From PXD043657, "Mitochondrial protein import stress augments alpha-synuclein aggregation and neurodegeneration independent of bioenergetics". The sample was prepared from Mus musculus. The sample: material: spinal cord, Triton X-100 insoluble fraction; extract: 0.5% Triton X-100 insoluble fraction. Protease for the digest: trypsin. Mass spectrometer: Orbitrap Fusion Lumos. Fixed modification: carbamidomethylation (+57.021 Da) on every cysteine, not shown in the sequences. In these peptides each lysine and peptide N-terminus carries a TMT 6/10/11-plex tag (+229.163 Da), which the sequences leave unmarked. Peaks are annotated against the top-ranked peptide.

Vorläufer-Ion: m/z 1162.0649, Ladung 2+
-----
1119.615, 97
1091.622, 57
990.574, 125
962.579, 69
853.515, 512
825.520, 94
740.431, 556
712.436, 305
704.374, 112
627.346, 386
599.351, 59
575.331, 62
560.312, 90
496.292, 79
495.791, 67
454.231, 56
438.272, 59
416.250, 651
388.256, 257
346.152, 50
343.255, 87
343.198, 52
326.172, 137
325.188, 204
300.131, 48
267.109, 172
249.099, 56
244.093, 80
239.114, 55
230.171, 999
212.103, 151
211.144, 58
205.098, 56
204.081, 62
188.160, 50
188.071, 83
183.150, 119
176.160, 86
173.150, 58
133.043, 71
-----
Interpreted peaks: [(230.171, "whole tag"), (416.250, "b1"), (740.431, "b4"), (853.515, "b5"), (627.346, "b3"), (712.436, "a4"), (388.256, "a1"), (325.188, "int(PNL)"), (267.109, "int(HE)"), (212.103, "int(PN)"), (326.172, "int(PLD)"), (990.574, "b6"), (183.150, "int(PL-CO)"), (704.374, "int(PNLIHE)"), (1119.615, "b7"), (825.520, "a5"), (244.093, "int(DQ)"), (133.043, "imm. C(cam)"), (962.579, "a6"), (575.331, "int(PNLIH)"), (438.272, "int(PNLI)"), (599.351, "a3"), (211.144, "int(PL)"), (1091.622, "a7"), (249.099, "int(HE-H2O)"), (205.098, "y1"), (454.231, "int(PLDQ)"), (239.114, "int(HE-CO)"), (300.131, "int(QGN)")]
Best candidate: WPNLIHEPLDQGNCAGSW - 0.90
PTMs: only the fixed ones
Elemental formula: C101[13C]4H152N27[15N]O30S
Mass error: +4.2 ppm
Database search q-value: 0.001
Observed mass: 2322.115 Da
Order not fixed by the main ion series: P2-N3, P8-S17